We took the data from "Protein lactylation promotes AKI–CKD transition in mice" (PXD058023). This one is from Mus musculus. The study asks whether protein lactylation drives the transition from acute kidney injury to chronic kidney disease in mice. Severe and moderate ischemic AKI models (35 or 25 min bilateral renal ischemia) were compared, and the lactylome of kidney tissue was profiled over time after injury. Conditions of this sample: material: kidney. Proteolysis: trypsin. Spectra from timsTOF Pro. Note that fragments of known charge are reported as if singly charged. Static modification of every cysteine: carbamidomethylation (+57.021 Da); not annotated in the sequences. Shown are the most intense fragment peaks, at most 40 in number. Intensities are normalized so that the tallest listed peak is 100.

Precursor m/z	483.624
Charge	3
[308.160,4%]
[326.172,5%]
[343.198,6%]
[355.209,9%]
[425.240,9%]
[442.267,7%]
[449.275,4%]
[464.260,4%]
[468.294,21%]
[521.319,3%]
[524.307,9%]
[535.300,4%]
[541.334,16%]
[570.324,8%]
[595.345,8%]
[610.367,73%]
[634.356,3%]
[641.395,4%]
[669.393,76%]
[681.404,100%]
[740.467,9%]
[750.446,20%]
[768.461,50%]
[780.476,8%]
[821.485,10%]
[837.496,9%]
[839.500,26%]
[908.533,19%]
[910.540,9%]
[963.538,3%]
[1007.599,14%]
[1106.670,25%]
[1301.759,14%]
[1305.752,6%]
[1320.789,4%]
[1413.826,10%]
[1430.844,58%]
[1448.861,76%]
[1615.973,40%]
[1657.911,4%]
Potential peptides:
#1 QK[+86.0368]VVAGVAAALAHK [90%]
Modified residues: hydroxyisobutyrylation on K2 | Molecular formula: C65H113N19O18 | Theoretical neutral mass: 1447.8511 Da | Matched intensity: 79% | Bonds covered: 10 of 13 | Termini: one end was not made by the enzyme | Residues whose order the peaks leave open: Q1-K2, A12-K14
Matched peaks:
ion	m/z
b2-NH3	326.172
b2	343.198
y3	355.209
b3-NH3	425.240
b3	442.267
y4	468.294
b4-NH3	524.307
b4	541.334
b5-NH3	595.345
y6	610.367
a6	641.395
b6	669.393
y7	681.404
a7	740.467
b7-H2O	750.446
b7	768.461
y8	780.476
b8-H2O	821.485
y9	837.496
b8	839.500
y10	908.533
b9	910.540
y11	1007.599
y12	1106.670
precursor	1448.861